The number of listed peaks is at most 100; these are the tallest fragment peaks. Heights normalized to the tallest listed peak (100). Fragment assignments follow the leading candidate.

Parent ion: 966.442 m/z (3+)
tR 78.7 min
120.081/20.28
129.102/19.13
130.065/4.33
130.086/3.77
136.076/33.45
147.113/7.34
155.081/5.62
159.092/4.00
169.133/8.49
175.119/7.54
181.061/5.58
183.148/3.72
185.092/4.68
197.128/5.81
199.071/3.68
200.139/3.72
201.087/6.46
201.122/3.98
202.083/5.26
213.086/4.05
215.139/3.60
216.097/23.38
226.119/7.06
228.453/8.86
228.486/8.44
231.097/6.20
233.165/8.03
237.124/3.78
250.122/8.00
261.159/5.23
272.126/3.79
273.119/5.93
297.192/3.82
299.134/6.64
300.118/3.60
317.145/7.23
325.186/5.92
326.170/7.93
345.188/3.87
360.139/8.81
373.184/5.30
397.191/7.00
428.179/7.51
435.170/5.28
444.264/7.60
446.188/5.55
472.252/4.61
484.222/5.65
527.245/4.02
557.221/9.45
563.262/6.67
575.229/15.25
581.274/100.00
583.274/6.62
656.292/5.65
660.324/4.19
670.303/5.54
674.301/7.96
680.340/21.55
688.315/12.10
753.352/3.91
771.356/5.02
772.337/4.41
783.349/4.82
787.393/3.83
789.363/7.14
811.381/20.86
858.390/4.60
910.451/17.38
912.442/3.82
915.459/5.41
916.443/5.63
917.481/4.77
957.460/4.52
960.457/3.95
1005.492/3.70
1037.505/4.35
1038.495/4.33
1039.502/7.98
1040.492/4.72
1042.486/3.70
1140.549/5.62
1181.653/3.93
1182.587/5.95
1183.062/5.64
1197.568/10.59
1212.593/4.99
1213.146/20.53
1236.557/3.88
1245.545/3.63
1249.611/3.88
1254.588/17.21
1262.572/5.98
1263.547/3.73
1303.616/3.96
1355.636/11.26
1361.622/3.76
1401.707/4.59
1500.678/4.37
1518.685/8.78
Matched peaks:
- 147.113: y1 +K
- 250.122: y2 +C
- 397.191: y3 +F
- 484.222: y4 +S
- 581.274: y5 +P
- 680.340: y6 +V
- 811.381: y7 +M
- 910.451: y8 +V
- 1039.502: y9 +E
- 1140.549: y10 +T
- 1197.568: y11 +G
- 1254.588: y12 +G
- 1355.636: y13 +T
- 1518.685: y14 +Y
- 216.097: b2 +SQ
- 317.145: b3 +T
- 446.188: b4 +E
- 575.229: b5 +E
- 688.315: b6 +I
- 789.363: b7 +T
- 129.102: y1-H2O
- 130.086: y1-NH3
- 563.262: y5-H2O
- 1500.678: y14-H2O
- 199.071: b2-NH3
- 299.134: b3-H2O
- 300.118: b3-NH3
- 428.179: b4-H2O
- 557.221: b5-H2O
- 670.303: b6-H2O
- 771.356: b7-H2O
- 772.337: b7-NH3
- 858.390: b8-H2O
- 1361.622: b13-H2O
- 660.324: a6
- 169.133: internal-VP-CO
- 185.092: internal-PS
- 197.128: internal-VP
- 213.086: internal-TE-H2O
- 215.139: internal-IT
- 231.097: internal-TE
- 360.139: internal-TEE
- 435.170: internal-PSFC
- 120.081: Imm-F
- 136.076: Imm-Y
Ranking:
1) SQTEEITSTTDSVYTGGTEVMVPSFCK - 0.99
Chemical formula: C122H193N29O48S2; Monoisotopic mass: 2896.2994 Da; Source protein: E3 SUMO-protein ligase RanBP2 (RANBP2, P49792); Position in protein: 2766-2792; Order not fixed by the main ion series: S1-Q2, S8-V13

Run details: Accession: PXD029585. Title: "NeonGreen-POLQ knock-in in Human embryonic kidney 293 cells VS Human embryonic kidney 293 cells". Taxon: Homo sapiens. Recorded for this sample: strain: HEK-293T; material: nuclear extract; extract: mNeonGreen-Trap immunoprecipitation. Digestion of the proteins employed trypsin. Precursors were fragmented using HCD; instrument: Orbitrap Exploris 480.